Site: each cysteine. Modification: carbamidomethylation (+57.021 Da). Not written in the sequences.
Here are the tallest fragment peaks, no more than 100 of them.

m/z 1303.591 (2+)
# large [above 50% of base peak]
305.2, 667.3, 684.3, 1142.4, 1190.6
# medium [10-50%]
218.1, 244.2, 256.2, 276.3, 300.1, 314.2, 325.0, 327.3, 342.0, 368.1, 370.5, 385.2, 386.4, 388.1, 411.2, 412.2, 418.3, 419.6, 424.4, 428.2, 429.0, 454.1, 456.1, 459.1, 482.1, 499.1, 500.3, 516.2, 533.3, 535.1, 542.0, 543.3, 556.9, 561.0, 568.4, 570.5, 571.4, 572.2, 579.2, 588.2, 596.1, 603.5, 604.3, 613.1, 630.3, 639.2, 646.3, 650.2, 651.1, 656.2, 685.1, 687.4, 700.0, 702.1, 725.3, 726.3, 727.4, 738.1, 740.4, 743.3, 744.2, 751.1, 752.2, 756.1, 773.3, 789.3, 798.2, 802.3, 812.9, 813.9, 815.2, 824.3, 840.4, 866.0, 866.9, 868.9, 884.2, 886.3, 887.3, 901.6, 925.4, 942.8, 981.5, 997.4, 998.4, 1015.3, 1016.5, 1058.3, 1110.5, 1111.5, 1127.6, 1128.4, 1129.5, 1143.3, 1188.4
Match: ALDQANAMAELNSAPQDDM(ox)ADLSAK [near certain]
Molecular formula: C105H172N30O43S2 | Intensity explained: 36% | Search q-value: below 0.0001 | Protein match: Phage shock protein A homolog (ydjF, P54617) | Residues: 179-203 | Measured neutral mass: 2605.167 Da | Residues whose order the peaks leave open: A1-D3, N12-Q16, D17-M19, A24-K25
Annotated peaks:
218.1,y2
305.2,y3
418.3,y4
533.3,y5
604.3,y6
981.5,y9
300.1,b3
428.2,b4
499.1,b5
613.1,b6
684.3,b7
815.2,b8
886.3,b9
1015.3,b10
1128.4,b11
411.2,b4-NH3
482.1,b5-NH3
596.1,b6-NH3
667.3,b7-NH3
798.2,b8-NH3
998.4,b10-NH3
1110.5,b11-H2O
1111.5,b11-NH3
656.2,a7
997.4,b10-H2O or y19²⁺
685.1,b7 M+1
887.3,b9 M+1
1016.5,b10 M+1

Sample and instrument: The sample is from Bacillus subtilis subsp. subtilis NCIB 3610 = ATCC 6051 = DSM 10. The sample: strain: NCIB 3610; material: pellicle biofilm cells; time: 32 h. Proteolysis: trypsin. Precursor fragmentation: HCD. Low-resolution MS/MS; allow 0.5 m/z on fragment masses.